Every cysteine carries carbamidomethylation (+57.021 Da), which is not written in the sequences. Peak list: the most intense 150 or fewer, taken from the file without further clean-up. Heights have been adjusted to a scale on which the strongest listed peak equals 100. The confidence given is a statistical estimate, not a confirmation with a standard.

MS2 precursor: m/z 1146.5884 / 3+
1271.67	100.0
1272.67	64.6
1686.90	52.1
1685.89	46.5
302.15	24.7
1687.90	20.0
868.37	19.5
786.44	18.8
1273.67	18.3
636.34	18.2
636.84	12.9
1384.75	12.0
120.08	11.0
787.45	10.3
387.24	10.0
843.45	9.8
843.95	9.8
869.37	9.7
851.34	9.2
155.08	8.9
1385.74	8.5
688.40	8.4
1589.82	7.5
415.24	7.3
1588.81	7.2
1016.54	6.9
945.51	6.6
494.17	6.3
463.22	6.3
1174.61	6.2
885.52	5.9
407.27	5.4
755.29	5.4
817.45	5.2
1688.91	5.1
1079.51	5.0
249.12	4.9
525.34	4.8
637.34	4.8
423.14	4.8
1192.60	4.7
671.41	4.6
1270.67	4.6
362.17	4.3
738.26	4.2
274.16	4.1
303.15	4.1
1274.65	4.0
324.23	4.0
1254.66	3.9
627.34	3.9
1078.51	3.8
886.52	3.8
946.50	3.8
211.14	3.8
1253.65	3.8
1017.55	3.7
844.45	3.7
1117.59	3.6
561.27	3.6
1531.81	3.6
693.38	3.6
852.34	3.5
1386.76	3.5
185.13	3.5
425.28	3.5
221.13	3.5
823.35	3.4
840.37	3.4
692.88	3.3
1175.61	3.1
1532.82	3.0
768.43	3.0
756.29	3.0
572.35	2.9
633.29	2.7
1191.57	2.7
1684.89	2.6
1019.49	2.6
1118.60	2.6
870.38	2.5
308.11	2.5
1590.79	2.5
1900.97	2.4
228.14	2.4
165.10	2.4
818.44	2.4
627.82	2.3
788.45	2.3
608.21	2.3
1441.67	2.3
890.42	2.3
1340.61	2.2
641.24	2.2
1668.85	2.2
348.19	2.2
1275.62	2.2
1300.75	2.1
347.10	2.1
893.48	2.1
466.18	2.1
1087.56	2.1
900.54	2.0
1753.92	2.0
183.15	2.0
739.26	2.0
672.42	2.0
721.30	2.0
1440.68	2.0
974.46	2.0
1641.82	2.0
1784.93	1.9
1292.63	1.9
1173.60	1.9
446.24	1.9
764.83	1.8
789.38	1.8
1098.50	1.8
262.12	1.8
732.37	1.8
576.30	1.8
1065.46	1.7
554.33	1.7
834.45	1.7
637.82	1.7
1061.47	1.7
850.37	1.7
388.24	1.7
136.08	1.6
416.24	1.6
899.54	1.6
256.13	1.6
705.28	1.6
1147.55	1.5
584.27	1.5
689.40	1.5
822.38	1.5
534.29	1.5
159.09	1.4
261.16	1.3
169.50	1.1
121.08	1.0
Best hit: FCDAFNIPLITFVDVPGFLPGTAQEYGGIIR[+10.0083] (0.99)
Modifications: a heavy SILAC label on R31; Mass error: +0.8 ppm; Intensity explained: 79%; Bond coverage: 20 of 30; Measured neutral mass: 3436.743 Da; Order not shown by the fragments: F1-C2, P8-L9, I10-T11, F12-V15, P16-G17, G27-I30
Interpreted peaks:
  185.13 y(1)
  525.34 y(5)
  688.40 y(6)
  817.45 y(7)
  945.51 y(8)
  1016.54 y(9)
  1117.59 y(10)
  1174.61 y(11)
  1271.67 y(12)
  636.34 y(12)++
  1384.75 y(13)
  692.88 y(13)++
  1531.81 y(14)
  1685.89 y(16)
  843.45 y(16)++
  308.11 b(2)
  423.14 b(3)
  494.17 b(4)
  641.24 b(5)
  755.29 b(6)
  868.37 b(7)
  1078.51 b(9)
  1292.63 b(11)
  1253.65 y(12)-H2O
  1254.66 y(12)-NH3
  627.34 y(12)-H2O++
  627.82 y(12)-NH3++
  1668.85 y(16)-NH3
  834.45 y(16)-H2O++
  738.26 b(6)-NH3
  850.37 b(7)-H2O
  851.34 b(7)-NH3
  1061.47 b(9)-NH3
  1275.62 b(11)-NH3
  466.18 a(4)
  840.37 a(7)
  155.08 int(PG)
  183.15 int(IP-CO)
  211.14 int(IP)
  221.13 int(TF-CO)
  228.14 int(NI)
  249.12 int(TF)
  256.13 int(PGT)
  261.16 int(FL)
  262.12 int(FN)
  302.15 int(PGF)
  324.23 int(IPL)
  347.10 int(CDA)
  348.19 int(TFV)
  362.17 int(FVD)
  415.24 int(PGFL)
  425.28 int(PLIT)
  446.24 int(AFNI)
  463.22 int(TFVD)
  584.27 int(PGTAQE)
  671.41 int(PLITFV)
  120.08 Imm-F
  136.08 Imm-Y
  121.08 Imm-F 13C
  303.15 int(PGF) 13C
  416.24 int(PGFL) 13C
  636.84 y(12)++ 13C
  637.34 y(12)++ 13C2
  672.42 int(PLITFV) 13C
  689.40 y(6) 13C
  693.38 y(13)++ 13C
  739.26 b(6)-NH3 13C
  756.29 b(6) 13C
  818.44 y(7) 13C
  843.95 y(16)++ 13C
  844.45 y(16)++ 13C2
  852.34 b(7)-NH3 13C
  869.37 b(7) 13C
  870.38 b(7) 13C2
  946.50 y(8) 13C
  1017.55 y(9) 13C
  1079.51 b(9) 13C
  1175.61 y(11) 13C
  1272.67 y(12) 13C
  1273.67 y(12) 13C2
  1385.74 y(13) 13C
  1386.76 y(13) 13C2
  1532.82 y(14) 13C
  1686.90 y(16) 13C
  1687.90 y(16) 13C2
  1688.91 y(16) 13C3

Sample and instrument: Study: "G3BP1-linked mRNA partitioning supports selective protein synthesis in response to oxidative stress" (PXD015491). Organism: Homo sapiens. Sample conditions: strain: PC-3; material: cells; extract: streptavidin pull-down of APEX-biotinylated proteins; silac mix: light empty-vector APEX control and heavy APEX-G3BP1. Cleavage enzyme: trypsin. Spectra were recorded on Orbitrap Fusion Lumos using HCD fragmentation.